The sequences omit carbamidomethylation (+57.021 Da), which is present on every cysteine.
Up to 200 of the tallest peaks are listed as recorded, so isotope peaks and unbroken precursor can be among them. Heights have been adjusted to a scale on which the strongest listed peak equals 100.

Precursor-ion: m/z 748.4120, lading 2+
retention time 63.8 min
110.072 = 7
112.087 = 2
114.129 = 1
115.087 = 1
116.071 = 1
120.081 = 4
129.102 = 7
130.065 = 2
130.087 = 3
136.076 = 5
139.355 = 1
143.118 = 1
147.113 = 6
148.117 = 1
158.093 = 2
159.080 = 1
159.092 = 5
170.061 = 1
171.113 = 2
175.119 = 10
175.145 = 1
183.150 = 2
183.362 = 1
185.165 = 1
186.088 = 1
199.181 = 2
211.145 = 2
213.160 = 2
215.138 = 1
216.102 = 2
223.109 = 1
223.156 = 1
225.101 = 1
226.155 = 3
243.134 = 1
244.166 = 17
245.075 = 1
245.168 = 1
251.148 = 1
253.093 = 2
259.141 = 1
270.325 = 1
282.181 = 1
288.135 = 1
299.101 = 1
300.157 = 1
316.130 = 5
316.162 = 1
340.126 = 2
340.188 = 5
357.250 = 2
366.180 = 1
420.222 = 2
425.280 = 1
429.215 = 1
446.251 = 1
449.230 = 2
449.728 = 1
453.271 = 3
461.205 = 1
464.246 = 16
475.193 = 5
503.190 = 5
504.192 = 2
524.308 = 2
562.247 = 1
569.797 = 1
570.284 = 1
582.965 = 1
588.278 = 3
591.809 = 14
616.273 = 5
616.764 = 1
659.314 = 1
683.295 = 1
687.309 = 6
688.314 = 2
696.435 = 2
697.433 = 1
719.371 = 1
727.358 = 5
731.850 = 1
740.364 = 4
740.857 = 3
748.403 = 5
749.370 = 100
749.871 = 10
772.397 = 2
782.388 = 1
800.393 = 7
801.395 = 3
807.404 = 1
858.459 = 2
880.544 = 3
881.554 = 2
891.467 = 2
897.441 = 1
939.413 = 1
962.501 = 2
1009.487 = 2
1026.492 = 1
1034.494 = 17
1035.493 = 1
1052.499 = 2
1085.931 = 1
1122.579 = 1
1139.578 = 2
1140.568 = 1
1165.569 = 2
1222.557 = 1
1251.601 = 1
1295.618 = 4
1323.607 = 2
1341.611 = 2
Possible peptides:
* YSDHIALPIELPK (prob. 0.99)
Molecular formula: C70H110N16O20; Calculated mass: 1494.8082 Da; Precursor mass error: +0.8 ppm; Share of listed intensity explained: 30%; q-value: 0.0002; Neutral mass: 1494.809 Da
What each peak is: 110.072 = Imm-H; 129.102 = y1-H2O; 130.087 = y1-NH3; 136.076 = Imm-Y; 147.113 = y1; 148.117 = y1 iso1; 223.109 = a2; 226.155 = y2-H2O; 244.166 = y2; 245.168 = y2 iso1; 282.181 = internal-ALP; 340.126 = internal-SDH; 340.188 = internal-PIE; 357.250 = y3; 366.180 = internal-DHI; 449.230 = b8^2; 449.728 = b8^2 iso1; 453.271 = internal-LPIE; 475.193 = a4; 503.190 = b4; 504.192 = b4 iso1; 570.284 = b10^2; 588.278 = a5; 616.273 = b5; 659.314 = a6; 687.309 = b6; 688.314 = b6 iso1; 696.435 = y6; 697.433 = y6 iso1; 772.397 = a7; 782.388 = b7-H2O; 800.393 = b7; 801.395 = b7 iso1; 880.544 = y8; 881.554 = y8 iso1; 897.441 = b8; 1139.578 = b10

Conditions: Proteins were subjected to digestion with trypsin. Spectra were acquired by HCD fragmentation; the instrument was Q Exactive.